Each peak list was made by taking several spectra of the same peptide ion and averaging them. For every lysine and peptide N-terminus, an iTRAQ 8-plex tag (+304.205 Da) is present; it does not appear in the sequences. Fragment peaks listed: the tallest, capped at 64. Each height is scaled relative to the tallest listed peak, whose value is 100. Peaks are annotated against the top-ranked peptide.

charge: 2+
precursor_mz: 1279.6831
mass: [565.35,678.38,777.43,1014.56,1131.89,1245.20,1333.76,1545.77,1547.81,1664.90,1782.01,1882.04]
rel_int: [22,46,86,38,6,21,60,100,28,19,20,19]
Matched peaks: 1333.76 [y12] | 1545.77 [y14] | 1782.01 [y16] | 565.35 [b2] | 678.38 [b3] | 777.43 [b4] | 1664.90 [y15-18]
Rank 1: EMIVVHPDADFLNDITGVLR (fairly high)
Formula: C107[13C]7H184N29[15N]O34S
Protein match: Isoleucine--tRNA ligase, cytoplasmic (At4g10320, F4JLM5)
Protein's organism: Arabidopsis thaliana
Residues whose order the peaks leave open: E1-M2, V5-H6, P7-D8, A9-R20

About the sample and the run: The biological source of the sample is Arabidopsis thaliana. Fragmentation was carried out by CID. The fragment scans are low resolution (about ±0.5 m/z).